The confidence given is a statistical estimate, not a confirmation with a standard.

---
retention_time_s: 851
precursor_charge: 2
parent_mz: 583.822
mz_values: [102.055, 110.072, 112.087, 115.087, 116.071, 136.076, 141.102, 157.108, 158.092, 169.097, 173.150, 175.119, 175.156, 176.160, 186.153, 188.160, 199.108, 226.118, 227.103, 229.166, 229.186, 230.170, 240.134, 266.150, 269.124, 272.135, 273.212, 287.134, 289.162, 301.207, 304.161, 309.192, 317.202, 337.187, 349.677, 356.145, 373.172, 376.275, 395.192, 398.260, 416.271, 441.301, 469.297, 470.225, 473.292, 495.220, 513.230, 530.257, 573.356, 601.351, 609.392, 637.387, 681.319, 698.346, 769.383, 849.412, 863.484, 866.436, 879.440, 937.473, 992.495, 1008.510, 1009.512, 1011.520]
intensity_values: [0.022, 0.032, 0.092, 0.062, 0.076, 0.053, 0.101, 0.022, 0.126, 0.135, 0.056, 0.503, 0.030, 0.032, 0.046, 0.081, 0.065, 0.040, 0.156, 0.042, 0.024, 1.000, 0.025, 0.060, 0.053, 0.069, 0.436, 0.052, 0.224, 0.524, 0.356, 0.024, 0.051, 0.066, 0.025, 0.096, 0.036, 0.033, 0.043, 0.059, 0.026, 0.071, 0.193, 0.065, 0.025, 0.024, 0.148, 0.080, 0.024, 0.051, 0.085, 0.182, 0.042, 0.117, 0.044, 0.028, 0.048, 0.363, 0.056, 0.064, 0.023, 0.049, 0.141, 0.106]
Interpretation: [+229.1629]-APAPAPEER, secure
PTMs: a TMT 6/10/11-plex tag on the N-terminus; Calculated mass: 1165.6294 Da; Cleavages seen: 6 of 8; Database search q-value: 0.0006; Protein: Adipocyte enhancer-binding protein 1 (AEBP1, Q8IUX7); Order taken from the database: P4-A5, P6-E7
Fragment ions: {"230.170": "whole tag", "301.207": "b_1+", "175.119": "y_1+", "273.212": "a_1+", "866.436": "y_8+", "304.161": "y_2+", "469.297": "b_3+", "637.387": "b_5+", "227.103": "PE internal", "513.230": "y_4-NH3+", "169.097": "PA internal", "158.092": "y_1-NH3+", "698.346": "y_6+", "141.102": "PA-CO internal", "356.145": "PEE internal", "112.087": "imm(R-NH3)", "609.392": "a_5+", "530.257": "y_4+", "441.301": "a_3+", "337.187": "PAPA internal", "199.108": "PE-CO internal", "266.150": "PAP internal", "398.260": "b_2+", "287.134": "y_2-NH3+", "863.484": "b_7+", "769.383": "y_7+", "395.192": "PAPE internal", "681.319": "y_6-NH3+", "849.412": "y_8-NH3+", "349.677": "y_6++", "240.134": "APA internal", "157.108": "y_1-H2O+", "102.055": "imm(E)"}

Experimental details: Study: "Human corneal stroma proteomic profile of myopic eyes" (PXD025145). Species of origin: Homo sapiens. Conditions of this sample: run type: fraction series; material: corneal stroma tissue (surgical lenticule); clinical group: myopia; tmt channels: low myopia (3 pools) and high myopia (3 pools); fraction: fraction 2. Digestion protease: trypsin. Precursors were fragmented using HCD; instrument: Q Exactive.